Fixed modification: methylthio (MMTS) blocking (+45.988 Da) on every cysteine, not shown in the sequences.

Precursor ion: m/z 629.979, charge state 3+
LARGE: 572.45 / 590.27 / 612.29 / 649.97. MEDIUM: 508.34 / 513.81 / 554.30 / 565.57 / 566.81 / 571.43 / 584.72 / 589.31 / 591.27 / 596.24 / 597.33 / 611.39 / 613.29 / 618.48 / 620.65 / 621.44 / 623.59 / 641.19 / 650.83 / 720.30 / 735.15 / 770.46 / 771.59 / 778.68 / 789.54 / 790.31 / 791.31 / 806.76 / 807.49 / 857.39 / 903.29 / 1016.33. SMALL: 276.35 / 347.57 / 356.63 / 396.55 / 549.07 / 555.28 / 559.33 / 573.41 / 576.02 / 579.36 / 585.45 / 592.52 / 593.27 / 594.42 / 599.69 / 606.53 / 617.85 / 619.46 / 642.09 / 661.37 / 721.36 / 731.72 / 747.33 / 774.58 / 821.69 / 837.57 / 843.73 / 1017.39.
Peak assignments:
589.31: y5
720.30: y6 +M
649.97: y12++
735.15: y14++ +GL
590.27: b7
806.76: b17++
508.34: y9-H2O++
591.27: b7 M+1
721.36: y6 M+1
Putative IDs:
1. ASSSSGLPPAIEAMNQATR: 99%
PTMs: none
Molecular formula: C77H130N24O29S
Matched intensity: 33%
From protein: Uncharacterized protein (BEMITA_LOCUS3191, A0A9P0A0N4)
Species: Bemisia tabaci
Residues whose order the peaks leave open: A1-S5, G6-L7, P8-A13, N15-A17, T18-R19

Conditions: The sample was prepared from Bemisia tabaci. The sample: material: whole adult insects; medium: cotton seedlings. Digestion of the proteins employed trypsin. MS used: LTQ Orbitrap Velos. Fragment tolerance: 0.5 m/z.